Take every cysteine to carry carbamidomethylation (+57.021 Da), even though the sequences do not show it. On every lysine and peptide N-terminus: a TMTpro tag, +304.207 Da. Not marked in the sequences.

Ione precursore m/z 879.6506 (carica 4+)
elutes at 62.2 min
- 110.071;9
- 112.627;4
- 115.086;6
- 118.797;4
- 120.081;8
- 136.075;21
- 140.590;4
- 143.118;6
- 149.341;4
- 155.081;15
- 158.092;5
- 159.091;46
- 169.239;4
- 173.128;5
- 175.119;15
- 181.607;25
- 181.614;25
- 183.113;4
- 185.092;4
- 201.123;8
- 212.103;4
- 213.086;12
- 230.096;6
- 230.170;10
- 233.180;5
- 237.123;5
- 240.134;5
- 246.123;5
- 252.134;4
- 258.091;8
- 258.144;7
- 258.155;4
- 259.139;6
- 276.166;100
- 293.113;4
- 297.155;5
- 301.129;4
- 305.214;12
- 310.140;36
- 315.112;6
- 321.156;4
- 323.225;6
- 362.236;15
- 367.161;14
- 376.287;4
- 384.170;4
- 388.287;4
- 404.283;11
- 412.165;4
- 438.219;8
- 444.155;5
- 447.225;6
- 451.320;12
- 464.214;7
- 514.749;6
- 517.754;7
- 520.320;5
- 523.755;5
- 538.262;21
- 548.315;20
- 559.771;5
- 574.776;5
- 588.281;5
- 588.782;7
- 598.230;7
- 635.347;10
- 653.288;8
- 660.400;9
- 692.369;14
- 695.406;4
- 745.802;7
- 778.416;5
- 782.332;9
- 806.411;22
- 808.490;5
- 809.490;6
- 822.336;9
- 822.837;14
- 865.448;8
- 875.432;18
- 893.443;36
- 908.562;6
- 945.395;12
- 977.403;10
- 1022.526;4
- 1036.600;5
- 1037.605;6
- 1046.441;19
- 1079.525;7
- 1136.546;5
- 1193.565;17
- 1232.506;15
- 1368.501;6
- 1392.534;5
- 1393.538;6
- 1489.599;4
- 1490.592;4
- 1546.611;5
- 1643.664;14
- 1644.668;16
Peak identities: y1 175.119; y2 276.166; y4 538.262; y5 653.288; y6 782.332; y7 945.395; y8 1046.441; y10 1232.506; y11 1392.534; y12 1489.599; y13 1546.611; y14 1643.664; y14^2 822.336; b1 362.236; b2 548.315; b3 635.347; b4 692.369; b5 806.411; b6 893.443; b7 1079.525; b8 1136.546; b9 1193.565; y1-NH3 158.092; y2-H2O 258.155; y2-NH3 259.139; b6-H2O 875.432; a2 520.320; a5 778.416; a6 865.448; GP internal 155.081; IS-CO internal 173.128; IS-H2O internal 183.113; PD-CO internal 185.092; IS internal 201.123; PD internal 213.086; PC-CO internal 230.096; GIS-H2O internal 240.134; GPP internal 252.134; PC internal 258.091; GIS internal 258.144; YE internal 293.113; WGG internal 301.129; PPD internal 310.140; GPC internal 315.112; GPPD internal 367.161; PGPC internal 412.165; PCGE internal 444.155; PPDPG internal 464.214; PGPCGE internal 598.230; imm(F) 120.081; imm(Y) 136.075; imm(W) 159.091; whole tag 305.214; y14^2 iso1 822.837; y11 iso1 1393.538; y12 iso1 1490.592; y14 iso1 1644.668
Candidate peptides:
- GWSGNSWGGISLGPPDPGPCGETYEDFDTR (confidence 99%)
PTMs: only the fixed ones
Formula: C148[13C]7H220N38[15N]2O52S
Share of listed intensity explained: 71%
From protein: Small ribosomal subunit protein uS5m (MRPS5, P82675)
Neutral mass: 3514.573 Da

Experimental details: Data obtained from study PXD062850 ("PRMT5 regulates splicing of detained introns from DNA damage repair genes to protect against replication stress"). Origin (species): Homo sapiens. Urea lysis, reduction and alkylation, chloroform-methanol precipitation, LysC/trypsin digestion, TMT labelling, basic pH reversed-phase fractionation (96 concatenated to 24, 12 analysed), LC-MS/MS on Orbitrap Eclipse. The sample: material: Merkel cell carcinoma cells. The protein sample was treated with trypsin for digestion. Data were collected with HCD fragmentation on Orbitrap Eclipse.